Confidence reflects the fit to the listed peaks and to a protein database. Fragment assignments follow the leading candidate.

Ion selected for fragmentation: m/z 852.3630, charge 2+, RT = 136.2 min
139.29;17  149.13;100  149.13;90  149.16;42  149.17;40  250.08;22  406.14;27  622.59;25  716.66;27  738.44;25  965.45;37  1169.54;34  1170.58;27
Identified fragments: y8 (965.45), y10 +GF (1169.54), b3 +[Gln->pyro-Glu]-QYM (406.14)
Best candidate: [Gln->pyro-Glu]-QYMEGFNDELEAFK
Match probability: 0.60
Measured neutral mass: 1702.711 Da

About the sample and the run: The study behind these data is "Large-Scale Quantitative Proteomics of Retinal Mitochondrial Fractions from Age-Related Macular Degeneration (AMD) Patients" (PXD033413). The sample analysed here came from Homo sapiens. Experimental condition: material: retinal pigment epithelium, organelle-enriched fraction; clinical group: early AMD (Minnesota Grading System stage 2). Protein digestion was performed with trypsin. The mass spectrometer used for acquisition was Orbitrap Fusion Lumos.